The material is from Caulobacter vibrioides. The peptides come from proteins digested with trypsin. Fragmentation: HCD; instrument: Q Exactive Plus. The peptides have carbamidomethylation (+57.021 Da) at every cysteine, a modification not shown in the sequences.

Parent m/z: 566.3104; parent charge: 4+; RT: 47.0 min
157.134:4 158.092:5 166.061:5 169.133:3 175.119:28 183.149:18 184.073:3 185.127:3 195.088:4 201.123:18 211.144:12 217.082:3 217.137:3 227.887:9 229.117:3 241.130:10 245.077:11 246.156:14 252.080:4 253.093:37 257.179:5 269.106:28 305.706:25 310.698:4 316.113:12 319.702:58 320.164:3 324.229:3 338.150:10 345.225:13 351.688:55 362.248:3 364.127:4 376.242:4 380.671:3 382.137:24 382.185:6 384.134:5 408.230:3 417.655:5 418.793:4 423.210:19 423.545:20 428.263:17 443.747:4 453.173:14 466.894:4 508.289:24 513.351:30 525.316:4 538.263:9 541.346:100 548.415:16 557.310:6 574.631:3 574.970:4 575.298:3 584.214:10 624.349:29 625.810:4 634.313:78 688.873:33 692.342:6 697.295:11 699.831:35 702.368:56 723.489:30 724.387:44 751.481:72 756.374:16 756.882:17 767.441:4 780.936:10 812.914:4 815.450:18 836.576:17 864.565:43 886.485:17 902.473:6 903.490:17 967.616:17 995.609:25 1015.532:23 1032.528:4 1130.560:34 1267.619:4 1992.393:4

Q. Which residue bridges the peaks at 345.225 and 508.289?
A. Gap: 163.064 | Match: tyrosine (Y) | Residue mass: 163.063

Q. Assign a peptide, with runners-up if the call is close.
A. TRLGIPLLMHDEALHGYVAR (0.99)

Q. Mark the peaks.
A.
541.346  b5
634.313  y11^2
751.481  b7
319.702  b6^2
702.368  y6
351.688  y6^2
724.387  b13^2
864.565  b8
253.093  internal HD
699.831  y12^2
1130.560  y10
688.873  b12^2
513.351  a5
723.489  a7
624.349  b11^2
269.106  internal MH
175.119  y1
995.609  b9
508.289  y4
382.137  internal HDE
1015.532  y9
423.545  y11^3 13C
423.210  y11^3
815.450  y7
183.149  internal IP-CO
886.485  y8
836.576  a8
967.616  a9
756.882  y13^2 13C
428.263  b4
756.374  y13^2
246.156  y2
453.173  internal HDEA
345.225  y3
316.113  internal DEA
211.144  internal IP
245.077  internal DE
780.936  b14^2
241.130  b2-NH3
158.092  y1-NH3
384.134  internal MHD
364.127  internal HDE-H2O
574.970  y15^3 13C
443.747  y8^2
376.242  b7^2
157.134  internal AL-CO
1267.619  y11
812.914  y14^2
310.698  b6-H2O^2
466.894  y12^3
195.088  internal HG
408.230  y7^2
574.631  y15^3
324.229  internal IPL
217.082  internal DE-CO
185.127  internal AL

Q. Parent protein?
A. beta-glucosidase (CCNA_03149, A0A0H3CBJ4), residues 150 to 169.

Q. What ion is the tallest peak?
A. The peak at m/z 541.346 belongs to b5, i.e. the first 5 residues (TRLGI), charge 1+.